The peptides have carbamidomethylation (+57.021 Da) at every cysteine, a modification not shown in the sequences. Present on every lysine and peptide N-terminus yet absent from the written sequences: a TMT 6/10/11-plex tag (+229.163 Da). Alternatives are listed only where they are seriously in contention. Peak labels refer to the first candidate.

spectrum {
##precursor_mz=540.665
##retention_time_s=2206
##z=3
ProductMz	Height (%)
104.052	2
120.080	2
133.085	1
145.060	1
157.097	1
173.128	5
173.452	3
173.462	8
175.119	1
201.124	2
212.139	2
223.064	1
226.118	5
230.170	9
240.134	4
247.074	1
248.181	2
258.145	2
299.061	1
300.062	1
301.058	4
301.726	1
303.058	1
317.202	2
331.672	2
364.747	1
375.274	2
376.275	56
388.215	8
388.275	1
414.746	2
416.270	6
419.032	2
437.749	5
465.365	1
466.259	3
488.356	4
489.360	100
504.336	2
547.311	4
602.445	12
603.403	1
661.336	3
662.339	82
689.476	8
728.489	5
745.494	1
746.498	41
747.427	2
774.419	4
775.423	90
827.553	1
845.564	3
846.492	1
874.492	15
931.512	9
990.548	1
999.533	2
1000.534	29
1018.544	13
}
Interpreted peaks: 104.052 Imm-M, 145.060 internal GS, 157.097 internal VG, 173.128 internal SI-CO, 201.124 internal SI, 230.170 intact tag, 240.134 internal GSI-H2O, 247.074 internal MD, 258.145 internal GSI, 301.726 y3(2+), 317.202 b1, 364.747 y5-H2O(2+), 376.275 y1, 388.275 a2, 416.270 b2, 489.360 y2, 547.311 b3, 602.445 y3, 662.339 b4, 689.476 y4, 728.489 y5-H2O, 746.498 y5, 747.427 a5, 775.423 b5, 827.553 y6-H2O, 845.564 y6, 846.492 a6, 874.492 b6, 931.512 b7, 990.548 a8, 1000.534 b8-H2O, 1018.544 b8
Putative IDs:
1. SVMDLVGSILK | near certain
Formula: C67[13C]8H132N14[15N]2O20S
Calculated monoisotopic mass: 1618.9734 Da
Intensity explained: 87%
Cleavages seen: 10 of 10
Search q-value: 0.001
Taxon: Homo sapiens
Order not fixed by the main ion series: none

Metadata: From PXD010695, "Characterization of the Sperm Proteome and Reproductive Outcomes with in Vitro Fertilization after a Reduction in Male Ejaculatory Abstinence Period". The sample was prepared from Homo sapiens. Recorded for this sample: material: sperm from semen; clinical group: normal. Digestion protease: trypsin. Precursors were fragmented using HCD; instrument: Orbitrap Fusion.